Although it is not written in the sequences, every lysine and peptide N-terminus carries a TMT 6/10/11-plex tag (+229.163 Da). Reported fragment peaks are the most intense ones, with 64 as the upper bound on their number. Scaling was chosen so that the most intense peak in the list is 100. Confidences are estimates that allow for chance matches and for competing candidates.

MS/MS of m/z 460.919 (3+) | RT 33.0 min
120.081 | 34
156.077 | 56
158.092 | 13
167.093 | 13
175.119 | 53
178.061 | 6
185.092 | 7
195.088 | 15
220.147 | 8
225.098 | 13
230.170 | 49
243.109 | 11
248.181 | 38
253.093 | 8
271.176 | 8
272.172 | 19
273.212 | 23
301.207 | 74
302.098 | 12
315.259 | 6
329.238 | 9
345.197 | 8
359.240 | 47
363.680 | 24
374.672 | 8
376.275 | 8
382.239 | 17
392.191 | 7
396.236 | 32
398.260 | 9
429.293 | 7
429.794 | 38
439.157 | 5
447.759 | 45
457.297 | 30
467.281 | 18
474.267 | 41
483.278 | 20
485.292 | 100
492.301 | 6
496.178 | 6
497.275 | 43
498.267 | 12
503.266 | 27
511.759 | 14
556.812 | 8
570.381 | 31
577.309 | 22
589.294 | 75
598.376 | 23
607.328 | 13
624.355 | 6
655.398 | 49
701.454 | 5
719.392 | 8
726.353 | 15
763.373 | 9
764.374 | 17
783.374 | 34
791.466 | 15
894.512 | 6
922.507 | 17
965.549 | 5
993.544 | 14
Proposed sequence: APSIGHDDALR (0.99)
Modifications: only the fixed ones
Elemental formula: C56[13C]4H98N17[15N]O19
Theoretical neutral mass: 1379.7360 Da
Cleavages seen: 9 of 10
What each peak is: 158.09 [y1-NH3], 167.09 [int. GH-CO], 175.12 [y1], 185.09 [int. PS], 195.09 [int. GH], 225.10 [int. HD-CO], 230.17 [whole tag], 253.09 [int. HD], 271.18 [y2-NH3], 273.21 [a1], 301.21 [b1], 302.10 [int. DDA], 359.24 [y3], 363.68 [y6^2], 392.19 [y7^2], 398.26 [b2], 439.16 [int. HDDA], 457.30 [a3], 467.28 [b3-H2O], 474.27 [y4], 485.29 [b3], 511.76 [b8^2], 570.38 [a4], 589.29 [y5], 598.38 [b4], 655.40 [b5], 726.35 [y6], 783.37 [y7]

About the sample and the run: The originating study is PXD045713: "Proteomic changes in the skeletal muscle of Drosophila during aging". Sample from Drosophila melanogaster. Recorded for this sample: run type: fraction series; strain: w1118; material: thorax (skeletal muscle), male; mixed conditions: age 1 week and 8 weeks; fraction: 9. The digesting enzyme was trypsin. The fragmentation method was HCD, and the measurements were made on Orbitrap Fusion.